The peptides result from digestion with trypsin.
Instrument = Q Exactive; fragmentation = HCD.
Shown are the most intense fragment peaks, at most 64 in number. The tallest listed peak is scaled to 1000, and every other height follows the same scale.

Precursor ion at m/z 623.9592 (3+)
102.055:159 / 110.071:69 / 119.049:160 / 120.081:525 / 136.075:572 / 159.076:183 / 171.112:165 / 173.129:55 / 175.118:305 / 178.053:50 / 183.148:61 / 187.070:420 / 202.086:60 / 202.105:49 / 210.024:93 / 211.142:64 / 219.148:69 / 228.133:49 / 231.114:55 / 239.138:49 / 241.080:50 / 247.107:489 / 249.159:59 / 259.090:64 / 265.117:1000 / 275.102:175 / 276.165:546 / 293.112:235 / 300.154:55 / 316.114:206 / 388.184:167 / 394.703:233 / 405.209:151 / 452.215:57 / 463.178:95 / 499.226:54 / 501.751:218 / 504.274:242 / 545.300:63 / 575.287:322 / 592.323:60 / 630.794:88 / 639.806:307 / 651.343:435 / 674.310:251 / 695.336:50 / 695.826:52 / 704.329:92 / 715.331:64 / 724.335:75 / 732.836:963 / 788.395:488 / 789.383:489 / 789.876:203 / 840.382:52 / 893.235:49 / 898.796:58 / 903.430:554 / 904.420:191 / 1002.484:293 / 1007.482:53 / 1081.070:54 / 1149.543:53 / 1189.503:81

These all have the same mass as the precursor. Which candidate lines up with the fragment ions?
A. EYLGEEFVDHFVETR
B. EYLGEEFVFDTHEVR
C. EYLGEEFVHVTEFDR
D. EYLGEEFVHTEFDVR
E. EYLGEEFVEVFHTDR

The answer is EYLGEEFVDHFVETR, option A.

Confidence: 0.99
Peak identities: 175.12: y1, 276.17: y2, 405.21: y3, 504.27: y4, 651.34: y5, 788.40: y6, 394.70: y6 2+, 903.43: y7, 452.22: y7 2+, 1002.48: y8, 501.75: y8 2+, 575.29: y9 2+, 639.81: y10 2+, 704.33: y11 2+, 732.84: y12 2+, 789.38: y13 2+, 293.11: b2, 630.79: y10-H2O 2+, 695.83: y11-NH3 2+, 275.10: b2-H2O, 388.18: b3-H2O, 724.34: b12-H2O 2+, 102.06: a1, 265.12: a2, 159.08: GE-CO internal, 171.11: LG internal, 187.07: GE internal, 241.08: EE-H2O internal, 259.09: EE internal, 300.15: LGE internal, 316.11: GEE internal, 463.18: GEEF internal, 499.23: FVDH internal, 110.07: Imm-H, 120.08: Imm-F, 136.08: Imm-Y